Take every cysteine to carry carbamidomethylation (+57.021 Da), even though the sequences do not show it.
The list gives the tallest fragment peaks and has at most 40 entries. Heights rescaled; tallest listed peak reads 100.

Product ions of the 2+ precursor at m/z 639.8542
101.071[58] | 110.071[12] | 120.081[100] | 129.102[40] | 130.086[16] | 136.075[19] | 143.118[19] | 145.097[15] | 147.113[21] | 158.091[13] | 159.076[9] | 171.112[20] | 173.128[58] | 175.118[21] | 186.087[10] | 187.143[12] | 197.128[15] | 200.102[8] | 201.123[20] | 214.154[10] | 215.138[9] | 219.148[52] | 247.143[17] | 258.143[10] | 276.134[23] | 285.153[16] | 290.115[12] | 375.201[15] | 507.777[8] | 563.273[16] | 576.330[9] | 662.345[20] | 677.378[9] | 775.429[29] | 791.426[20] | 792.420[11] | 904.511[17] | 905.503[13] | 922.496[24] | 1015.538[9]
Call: VFQINTSTLQK
Match probability: 0.99
PTMs: none | Chemical formula: C57H95N15O18 | Error: -3.2 ppm | Share of listed intensity explained: 48% | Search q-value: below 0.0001 | Source protein: Clathrin/coatomer adaptor adaptin-like N-terminal domain-containing protein (PANT1444_LOCUS19258, A0A7S0NE38) | Species: Phaeocystis antarctica | Precursor neutral mass: 1277.694 Da | Residues whose order the peaks leave open: V1-F2, S7-Q10
Labelled peaks:
| m/z | ion |
|---|---|
| 147.11 | y1 +K |
| 576.33 | y5 |
| 677.38 | y6 +T |
| 791.43 | y7 +N |
| 904.51 | y8 +I |
| 247.14 | b2 +VF |
| 375.20 | b3 +Q |
| 129.10 | y1-H2O |
| 130.09 | y1-NH3 |
| 258.14 | y2-NH3 |
| 1015.54 | y9-NH3 |
| 507.78 | y9-H2O++ |
| 219.15 | a2 |
| 101.07 | imm Q |
| 120.08 | imm F |

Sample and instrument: The sample analysed here came from Phaeocystis antarctica. The proteins had been digested by trypsin. Spectrometer: Q Exactive.